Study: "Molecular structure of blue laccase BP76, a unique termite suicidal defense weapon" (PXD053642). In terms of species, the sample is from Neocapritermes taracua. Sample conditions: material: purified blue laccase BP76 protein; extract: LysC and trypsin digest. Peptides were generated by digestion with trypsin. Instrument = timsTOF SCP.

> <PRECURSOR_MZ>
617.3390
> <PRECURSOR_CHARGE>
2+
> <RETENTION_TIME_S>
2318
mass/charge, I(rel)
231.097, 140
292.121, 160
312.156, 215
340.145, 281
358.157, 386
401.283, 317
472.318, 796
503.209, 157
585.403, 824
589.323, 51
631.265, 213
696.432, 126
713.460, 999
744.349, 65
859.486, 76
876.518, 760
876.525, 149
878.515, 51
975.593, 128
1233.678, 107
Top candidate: EEVYQLALLR (99%)
Elemental formula: C56H92N14O17; Theoretical neutral mass: 1232.6765 Da; Precursor mass error: -10.6 ppm; Cleavages seen: 6 of 9; Source protein: Laccase BP76 (A0A0S3AND7); Location: 360-369; Precursor neutral mass: 1232.663 Da; Termini: one end was not made by the enzyme; Order taken from the database: L8-R10
Matched peaks: y3 (401.283); y4 (472.318); y5 (585.403); y6 (713.460); y7 (876.525); y8 (975.593); b3 (358.157); y6-NH3 (696.432); y7-NH3 (859.486); b3-H2O (340.145); b4-H2O (503.209); b5-H2O (631.265); b6-H2O (744.349); a2 (231.097); precursor (1233.678)